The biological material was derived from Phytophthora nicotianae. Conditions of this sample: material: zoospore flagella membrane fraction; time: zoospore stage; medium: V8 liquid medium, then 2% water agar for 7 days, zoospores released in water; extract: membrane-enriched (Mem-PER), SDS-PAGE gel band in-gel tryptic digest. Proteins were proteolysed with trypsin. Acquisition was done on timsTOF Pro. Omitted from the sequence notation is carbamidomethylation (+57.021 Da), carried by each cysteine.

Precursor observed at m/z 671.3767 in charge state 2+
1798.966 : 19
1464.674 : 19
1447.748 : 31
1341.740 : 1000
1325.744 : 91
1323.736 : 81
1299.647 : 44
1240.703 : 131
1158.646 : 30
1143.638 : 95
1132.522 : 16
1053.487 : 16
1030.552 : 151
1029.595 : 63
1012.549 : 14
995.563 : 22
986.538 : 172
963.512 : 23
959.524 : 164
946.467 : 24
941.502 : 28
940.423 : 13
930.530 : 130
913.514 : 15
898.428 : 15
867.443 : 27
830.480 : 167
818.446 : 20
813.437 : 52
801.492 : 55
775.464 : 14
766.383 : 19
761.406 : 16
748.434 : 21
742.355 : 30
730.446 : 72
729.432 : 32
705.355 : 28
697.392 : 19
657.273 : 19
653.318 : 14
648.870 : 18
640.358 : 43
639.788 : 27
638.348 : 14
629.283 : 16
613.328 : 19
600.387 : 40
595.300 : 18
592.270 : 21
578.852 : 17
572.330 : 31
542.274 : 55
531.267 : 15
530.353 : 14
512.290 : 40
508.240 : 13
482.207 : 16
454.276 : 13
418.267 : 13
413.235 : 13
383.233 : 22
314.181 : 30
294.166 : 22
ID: TPLAETEAQILR
Estimated confidence: very strong
Share of listed intensity explained: 53% | Peptide ends: one end was not made by the enzyme
Annotation: 383.23 -> b4, 572.33 -> y10^2+, 600.39 -> y5, 613.33 -> b6, 729.43 -> y6, 830.48 -> y7, 941.50 -> y8-H2O, 959.52 -> y8, 1012.55 -> y9-H2O, 1030.55 -> y9, 1143.64 -> y10, 1240.70 -> y11, 1341.74 -> parent